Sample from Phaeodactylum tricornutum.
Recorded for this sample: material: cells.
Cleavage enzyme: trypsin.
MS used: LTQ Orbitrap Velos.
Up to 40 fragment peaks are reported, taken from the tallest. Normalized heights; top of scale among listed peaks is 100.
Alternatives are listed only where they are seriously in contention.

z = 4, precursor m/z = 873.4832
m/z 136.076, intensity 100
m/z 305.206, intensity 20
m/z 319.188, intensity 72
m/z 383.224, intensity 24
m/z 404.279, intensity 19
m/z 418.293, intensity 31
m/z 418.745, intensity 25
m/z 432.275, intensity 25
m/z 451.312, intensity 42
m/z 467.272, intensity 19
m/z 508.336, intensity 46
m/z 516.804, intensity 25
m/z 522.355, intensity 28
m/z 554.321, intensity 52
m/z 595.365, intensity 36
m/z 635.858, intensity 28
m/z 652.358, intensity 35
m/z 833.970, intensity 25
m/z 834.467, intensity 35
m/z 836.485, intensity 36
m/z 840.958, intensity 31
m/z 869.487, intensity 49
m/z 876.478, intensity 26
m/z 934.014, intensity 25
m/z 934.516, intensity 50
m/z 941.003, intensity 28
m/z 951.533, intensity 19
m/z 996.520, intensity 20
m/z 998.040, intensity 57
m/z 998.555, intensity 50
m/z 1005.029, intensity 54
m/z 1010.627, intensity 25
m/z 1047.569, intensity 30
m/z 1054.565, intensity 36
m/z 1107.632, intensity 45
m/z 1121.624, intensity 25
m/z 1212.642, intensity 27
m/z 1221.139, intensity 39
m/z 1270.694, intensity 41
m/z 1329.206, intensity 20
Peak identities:
451.312 → y1
508.336 → y2
595.365 → y3
833.970 → y13(2+)
869.487 → y14(2+)
934.014 → y15(2+)
998.040 → y16(2+)
1047.569 → y17(2+)
1121.624 → b11
136.076 → immonium Y
834.467 → y13(2+) 13C
934.516 → y15(2+) 13C
Best match: HGRISMLAVVGYLVQEAGVRLPGTIDYSGK[+304.2054] (90%)
Mods: an iTRAQ 8-plex tag on K30; Elemental formula: C149[13C]7H256N43[15N]O44S; Calculated mass: 3489.9073 Da; Mass error: -1.0 ppm; Intensity explained: 37%; Residues whose order the peaks leave open: H1-G11, Y12-L13, G18-Y27